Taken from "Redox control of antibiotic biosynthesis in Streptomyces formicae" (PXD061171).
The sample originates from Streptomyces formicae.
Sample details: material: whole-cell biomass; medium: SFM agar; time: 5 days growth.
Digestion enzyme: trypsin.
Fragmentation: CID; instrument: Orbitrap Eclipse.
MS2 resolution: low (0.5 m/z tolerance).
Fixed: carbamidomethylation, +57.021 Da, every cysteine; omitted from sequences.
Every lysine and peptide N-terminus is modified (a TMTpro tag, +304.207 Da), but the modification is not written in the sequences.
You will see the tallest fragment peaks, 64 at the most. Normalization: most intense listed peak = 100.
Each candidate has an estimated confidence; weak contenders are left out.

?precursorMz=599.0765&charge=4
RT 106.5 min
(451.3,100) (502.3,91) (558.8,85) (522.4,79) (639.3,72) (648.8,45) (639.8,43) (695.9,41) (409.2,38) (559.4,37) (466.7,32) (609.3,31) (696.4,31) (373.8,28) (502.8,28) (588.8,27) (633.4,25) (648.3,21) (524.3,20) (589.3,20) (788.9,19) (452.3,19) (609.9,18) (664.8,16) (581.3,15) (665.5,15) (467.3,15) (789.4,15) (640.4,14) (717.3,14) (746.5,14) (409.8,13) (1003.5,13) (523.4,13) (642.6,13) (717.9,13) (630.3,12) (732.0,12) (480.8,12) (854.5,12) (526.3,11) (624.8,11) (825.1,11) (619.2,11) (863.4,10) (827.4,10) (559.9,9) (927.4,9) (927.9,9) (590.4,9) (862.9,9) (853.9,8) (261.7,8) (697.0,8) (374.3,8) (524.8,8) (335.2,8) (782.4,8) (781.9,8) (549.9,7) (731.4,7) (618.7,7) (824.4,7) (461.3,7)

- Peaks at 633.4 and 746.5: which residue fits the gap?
  The match is leucine or isoleucine (L/I): gap 113.1, residue mass 113.1.

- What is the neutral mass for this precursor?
  2392.277 Da, the result of (m/z minus 1.00728) times 4.

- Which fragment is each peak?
  451.3,y1
522.4,y2
335.2,y3^2
639.3,y9^2
695.9,y10^2
731.4,y11^2
788.9,y12^2
824.4,y13^2
461.3,b2
633.4,b4
746.5,b5
1003.5,b8
558.8,b9^2
609.3,b10^2
717.3,b12^2
862.9,b15^2
549.9,b9-H2O^2
781.9,b13-H2O^2
452.3,y1 isotope
523.4,y2 isotope

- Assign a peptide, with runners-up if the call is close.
  GVGDLADAITESFGSFAK, probability 99%

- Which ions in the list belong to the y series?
  y1, y2, y3, y9, y10, y11, y12 and y13.

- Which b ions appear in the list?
  b2, b4, b5, b8, b9, b10, b12 and b15.

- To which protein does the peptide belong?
  Superoxide dismutase (KY5_2762, A0A291Q7L3), residues 99 to 116.